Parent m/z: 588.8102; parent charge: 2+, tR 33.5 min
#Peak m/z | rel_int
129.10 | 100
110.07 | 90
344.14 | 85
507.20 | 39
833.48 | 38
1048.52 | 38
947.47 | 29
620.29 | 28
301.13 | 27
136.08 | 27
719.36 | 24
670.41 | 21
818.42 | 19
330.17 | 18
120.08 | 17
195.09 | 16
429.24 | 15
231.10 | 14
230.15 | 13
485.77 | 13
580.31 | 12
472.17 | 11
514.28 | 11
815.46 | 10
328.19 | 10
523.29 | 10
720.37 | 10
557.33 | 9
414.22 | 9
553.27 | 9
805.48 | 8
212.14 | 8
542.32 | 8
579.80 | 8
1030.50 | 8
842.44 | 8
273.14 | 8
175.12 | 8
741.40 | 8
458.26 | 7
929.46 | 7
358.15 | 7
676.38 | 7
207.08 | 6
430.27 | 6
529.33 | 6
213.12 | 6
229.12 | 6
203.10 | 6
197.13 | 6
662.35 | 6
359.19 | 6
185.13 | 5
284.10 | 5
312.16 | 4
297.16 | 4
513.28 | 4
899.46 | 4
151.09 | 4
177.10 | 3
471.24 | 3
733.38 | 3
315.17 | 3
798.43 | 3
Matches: {"KTEVVIYHGM": "near certain"}
PTMs: none | Elemental formula: C53H85N13O15S | Monoisotopic mass: 1175.6009 Da | Cleavages seen: 9 of 9 | Source protein: Chromodomain-helicase-DNA-binding protein 1-like (CHD1L, Q86WJ1) | Position in protein: 273-282 | Stretches of unproven order: none
Annotated peaks: 110.07 [immonium H], 136.08 [immonium Y], 195.09 [HG internal], 203.10 [TE-CO internal], 207.08 [y2], 212.14 [b2-H2O], 213.12 [b2-NH3], 229.12 [EV internal], 230.15 [b2], 231.10 [TE internal], 273.14 [YH-CO internal], 301.13 [YH internal], 312.16 [TEV-H2O internal], 328.19 [EVV internal], 330.17 [TEV internal], 344.14 [y3], 358.15 [YHG internal], 359.19 [b3], 414.22 [IYH internal], 429.24 [TEVV internal], 430.27 [a4], 458.26 [b4], 471.24 [IYHG internal], 485.77 [b8 2+], 507.20 [y4], 513.28 [VIYH internal], 514.28 [b9 2+], 529.33 [a5], 557.33 [b5], 579.80 [p-H2O 2+], 620.29 [y5], 670.41 [b6], 719.36 [y6], 805.48 [a7], 815.46 [b7-H2O], 818.42 [y7], 833.48 [b7], 929.46 [y8-H2O], 947.47 [y8], 1030.50 [y9-H2O], 1048.52 [y9]

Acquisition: In terms of species, the sample is from Homo sapiens. Precursors were fragmented using HCD.